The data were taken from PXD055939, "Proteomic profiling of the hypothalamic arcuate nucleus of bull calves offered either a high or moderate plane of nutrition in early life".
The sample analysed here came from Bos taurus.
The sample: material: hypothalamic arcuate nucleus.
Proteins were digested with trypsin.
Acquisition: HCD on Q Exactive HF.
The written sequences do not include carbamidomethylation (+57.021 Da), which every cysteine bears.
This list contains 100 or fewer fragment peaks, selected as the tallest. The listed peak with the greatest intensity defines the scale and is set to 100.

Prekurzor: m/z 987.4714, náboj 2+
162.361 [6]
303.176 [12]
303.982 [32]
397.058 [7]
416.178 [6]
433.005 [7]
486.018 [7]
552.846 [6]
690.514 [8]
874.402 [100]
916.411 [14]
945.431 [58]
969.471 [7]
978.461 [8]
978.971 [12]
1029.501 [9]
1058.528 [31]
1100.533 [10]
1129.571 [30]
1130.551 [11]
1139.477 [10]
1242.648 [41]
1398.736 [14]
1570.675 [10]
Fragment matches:
m/z 303.176: y3
m/z 874.402: y10
m/z 945.431: y11
m/z 1058.528: y12
m/z 1129.571: y13
m/z 1242.648: y14
m/z 1398.736: y16
m/z 416.178: b5
m/z 916.411: b10
m/z 1029.501: b11
m/z 1100.533: b12
m/z 978.461: prec-18(2+)
m/z 978.971: prec-17(2+)
Top hit: GSGDVCGVLALAPGSSAGDGAR
Probability correct: 90%
Molecular formula: C79H132N26O31S; Monoisotopic mass: 1972.9273 Da; Precursor error: +0.5 ppm; Explained intensity: 75%; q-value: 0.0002; Taxon: Bos taurus; Neutral mass: 1972.928 Da